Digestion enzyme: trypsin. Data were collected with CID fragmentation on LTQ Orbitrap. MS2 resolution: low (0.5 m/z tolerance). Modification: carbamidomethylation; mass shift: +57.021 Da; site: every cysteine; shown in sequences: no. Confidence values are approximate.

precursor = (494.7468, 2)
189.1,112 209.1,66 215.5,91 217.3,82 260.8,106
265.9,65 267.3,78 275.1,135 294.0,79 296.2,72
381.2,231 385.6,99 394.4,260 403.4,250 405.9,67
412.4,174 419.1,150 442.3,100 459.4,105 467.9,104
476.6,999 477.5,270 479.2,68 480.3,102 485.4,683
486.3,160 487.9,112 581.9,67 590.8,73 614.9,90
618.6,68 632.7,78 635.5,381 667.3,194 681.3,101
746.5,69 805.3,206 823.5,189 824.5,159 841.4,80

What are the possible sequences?
GQAHIQSTF (0.95)

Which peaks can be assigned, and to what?
267.3 [y2] | 394.4 [b4] | 412.4 [b8²⁺] | 485.4 [precursor-H2O²⁺] | 618.6 [b6-NH3] | 635.5 [b6] | 823.5 [b8]

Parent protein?
Small ribosomal subunit protein uS11 (rpsK, A0A136WDB6, Anaerotignum neopropionicum), residues 22 to 30.

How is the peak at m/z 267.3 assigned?
That peak, m/z 267.3, is y2: the last 2 residues (TF), charge 1+.

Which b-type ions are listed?
b4, b6 and b8.